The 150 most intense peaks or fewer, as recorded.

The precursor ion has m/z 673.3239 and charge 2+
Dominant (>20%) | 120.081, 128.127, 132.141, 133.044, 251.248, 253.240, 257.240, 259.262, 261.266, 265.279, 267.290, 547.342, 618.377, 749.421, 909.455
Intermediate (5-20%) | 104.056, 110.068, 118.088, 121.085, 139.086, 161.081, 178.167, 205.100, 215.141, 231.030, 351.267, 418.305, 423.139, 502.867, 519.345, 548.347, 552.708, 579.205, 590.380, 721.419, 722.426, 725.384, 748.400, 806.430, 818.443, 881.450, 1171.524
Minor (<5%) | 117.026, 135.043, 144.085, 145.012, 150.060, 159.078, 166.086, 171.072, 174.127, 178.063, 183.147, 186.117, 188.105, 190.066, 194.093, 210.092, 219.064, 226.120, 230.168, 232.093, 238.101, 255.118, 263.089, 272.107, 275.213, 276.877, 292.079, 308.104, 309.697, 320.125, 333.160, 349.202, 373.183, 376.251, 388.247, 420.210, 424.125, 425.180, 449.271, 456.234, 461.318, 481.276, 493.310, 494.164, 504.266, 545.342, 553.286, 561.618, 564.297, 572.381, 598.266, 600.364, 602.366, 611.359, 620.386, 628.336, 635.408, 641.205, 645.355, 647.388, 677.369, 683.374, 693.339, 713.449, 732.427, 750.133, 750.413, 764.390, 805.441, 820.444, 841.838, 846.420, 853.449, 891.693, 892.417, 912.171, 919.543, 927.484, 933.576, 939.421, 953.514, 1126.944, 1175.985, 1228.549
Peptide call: [+304.2071]-LEAMC[+57.0215]FDGV
Posterior probability: 98%
Other contenders: none close
Modified residues: a TMTpro tag on the N-terminus and carbamidomethylation on C5
Molecular formula: C52[13C]7H93N11[15N]2O18S2
Calculated mass: 1344.6378 Da
Intensity explained: 40%
Bonds covered: 7 of 8
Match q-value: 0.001
Precursor neutral mass: 1344.633 Da
Termini: one end was not made by the enzyme
Order not fixed by the main ion series: F6-D7
Peak labels:
120.081,imm F
618.377,b_3
749.421,b_4
128.127,reporter
547.342,b_2
132.141,reporter
133.044,imm C(cam)
909.455,b_5
418.305,b_1
548.347,b_2 M+1
519.345,a_2
104.056,imm M
118.088,y_1
1171.524,b_7
121.085,imm F M+1
590.380,a_3
1228.549,b_8
320.125,int. FDG
600.364,b_3-H2O

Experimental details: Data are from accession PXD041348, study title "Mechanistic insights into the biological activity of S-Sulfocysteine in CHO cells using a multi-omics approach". Taxon: Cricetulus griseus. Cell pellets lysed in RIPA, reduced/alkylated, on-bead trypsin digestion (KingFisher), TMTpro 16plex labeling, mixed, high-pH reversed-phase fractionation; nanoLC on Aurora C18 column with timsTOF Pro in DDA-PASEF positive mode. Conditions of this sample: run type: fraction series; strain: CHO-K1 GS; material: cells; extract: tryptic peptides, high pH reversed-phase fraction; fraction: fraction 2. Proteins were digested with trypsin. Source instrument: timsTOF Pro.